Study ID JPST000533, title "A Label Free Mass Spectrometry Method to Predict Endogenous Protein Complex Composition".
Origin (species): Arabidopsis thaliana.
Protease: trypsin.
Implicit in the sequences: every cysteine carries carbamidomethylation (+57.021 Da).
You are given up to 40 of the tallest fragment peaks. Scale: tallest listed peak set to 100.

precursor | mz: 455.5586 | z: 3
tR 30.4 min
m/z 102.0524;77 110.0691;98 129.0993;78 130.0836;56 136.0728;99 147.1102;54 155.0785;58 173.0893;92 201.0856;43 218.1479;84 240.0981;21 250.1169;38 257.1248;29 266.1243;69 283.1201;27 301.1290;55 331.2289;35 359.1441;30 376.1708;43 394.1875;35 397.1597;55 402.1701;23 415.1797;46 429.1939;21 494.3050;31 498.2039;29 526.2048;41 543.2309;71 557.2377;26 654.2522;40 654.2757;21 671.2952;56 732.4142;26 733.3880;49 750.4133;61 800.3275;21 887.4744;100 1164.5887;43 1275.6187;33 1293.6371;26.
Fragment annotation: y1 +K 147.1102; y2 +A 218.1479; y3 +L 331.2289; y4 +Y 494.3050; y6 +QQ 750.4133; y7 +H 887.4744; y9 +NY 1164.5887; y10 +E 1293.6371; b2 +AE 201.0856; y6-NH3 733.3880; y10-H2O 1275.6187; a2 173.0893; internal QQ 257.1248; internal HQ 266.1243; internal YH 301.1290; internal NYHQ 543.2309; Imm-H 110.0691; Imm-Y 136.0728
Peptide call: AENYHQQYLAK
Est. probability: 0.99
Chemical formula: C61H89N17O19 | Backbone bonds with an ion: 8 of 10 | Measured neutral mass: 1363.654 Da | Stretches of unproven order: N3-Y4